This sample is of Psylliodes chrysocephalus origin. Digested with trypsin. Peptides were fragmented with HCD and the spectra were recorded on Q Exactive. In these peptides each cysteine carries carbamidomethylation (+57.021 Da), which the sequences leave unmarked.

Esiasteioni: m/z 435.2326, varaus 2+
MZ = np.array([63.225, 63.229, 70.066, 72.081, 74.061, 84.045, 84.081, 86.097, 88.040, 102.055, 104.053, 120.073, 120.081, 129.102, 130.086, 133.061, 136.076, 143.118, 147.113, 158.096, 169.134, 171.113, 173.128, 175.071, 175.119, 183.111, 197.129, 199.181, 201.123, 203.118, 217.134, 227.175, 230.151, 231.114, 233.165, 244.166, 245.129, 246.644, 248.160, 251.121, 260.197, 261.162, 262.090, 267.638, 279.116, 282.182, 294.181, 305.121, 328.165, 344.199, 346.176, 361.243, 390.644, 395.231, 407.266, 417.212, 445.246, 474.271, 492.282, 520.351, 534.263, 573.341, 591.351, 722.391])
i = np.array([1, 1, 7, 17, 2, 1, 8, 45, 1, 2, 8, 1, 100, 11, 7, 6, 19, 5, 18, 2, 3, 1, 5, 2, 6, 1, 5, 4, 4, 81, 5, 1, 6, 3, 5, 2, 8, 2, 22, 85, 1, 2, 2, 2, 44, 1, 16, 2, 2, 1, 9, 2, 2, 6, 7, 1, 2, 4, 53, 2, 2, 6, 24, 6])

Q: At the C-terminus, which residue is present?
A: K = lysine.

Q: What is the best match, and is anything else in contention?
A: FMVPFTK (prob. 0.99)

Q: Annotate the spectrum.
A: 70.066 (immonium P) | 72.081 (immonium V) | 74.061 (immonium T) | 84.081 (immonium K-NH3) | 104.053 (immonium M) | 120.081 (immonium F) | 129.102 (y1-H2O) | 130.086 (y1-NH3) | 147.113 (y1) | 169.134 (int. VP-CO) | 197.129 (int. VP) | 217.134 (int. PF-CO) | 230.151 (y2-H2O) | 245.129 (int. PF) | 246.644 (y4^2) | 248.160 (y2) | 251.121 (a2) | 279.116 (b2) | 328.165 (int. PFT-H2O) | 344.199 (int. VPF) | 346.176 (int. PFT) | 395.231 (y3) | 445.246 (int. VPFT) | 474.271 (y4-H2O) | 492.282 (y4) | 573.341 (y5-H2O) | 591.351 (y5) | 722.391 (y6)

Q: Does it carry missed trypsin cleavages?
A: None were missed.

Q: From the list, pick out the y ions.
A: y1, y2, y3, y4, y5 and y6.